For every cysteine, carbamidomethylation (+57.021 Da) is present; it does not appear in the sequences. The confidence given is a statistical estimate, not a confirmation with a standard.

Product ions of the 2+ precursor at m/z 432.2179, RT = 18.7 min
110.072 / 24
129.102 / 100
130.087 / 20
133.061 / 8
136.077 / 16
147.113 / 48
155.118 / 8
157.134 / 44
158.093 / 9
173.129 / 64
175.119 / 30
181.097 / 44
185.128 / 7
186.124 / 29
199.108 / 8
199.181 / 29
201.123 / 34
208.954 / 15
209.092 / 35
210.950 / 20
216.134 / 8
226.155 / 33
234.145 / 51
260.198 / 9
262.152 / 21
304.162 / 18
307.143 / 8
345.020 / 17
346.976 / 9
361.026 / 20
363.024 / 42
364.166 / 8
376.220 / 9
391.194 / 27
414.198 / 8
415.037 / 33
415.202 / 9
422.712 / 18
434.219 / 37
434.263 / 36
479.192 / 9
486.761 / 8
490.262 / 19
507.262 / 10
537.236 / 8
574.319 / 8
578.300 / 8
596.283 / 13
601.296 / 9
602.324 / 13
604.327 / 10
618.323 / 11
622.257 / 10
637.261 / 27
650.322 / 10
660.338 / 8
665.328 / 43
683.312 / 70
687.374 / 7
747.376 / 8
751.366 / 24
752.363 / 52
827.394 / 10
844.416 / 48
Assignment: NVIETCK 0.30 / LSS(-18.01)AM(+15.99)SAAK 0.25
Observed mass: 862.421 Da
Ion assignments under the best match: 129.10 -> y1-18, 130.09 -> y1-17, 147.11 -> y1, 186.12 -> a2, 307.14 -> y2, 537.24 -> y4, 650.32 -> y5

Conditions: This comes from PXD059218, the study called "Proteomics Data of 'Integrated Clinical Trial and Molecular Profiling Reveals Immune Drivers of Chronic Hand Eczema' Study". The sample analysed here came from Homo sapiens. Sample details: material: skin. Protein cleavage by trypsin. Spectra from Orbitrap Exploris 480, fragmentation method HCD.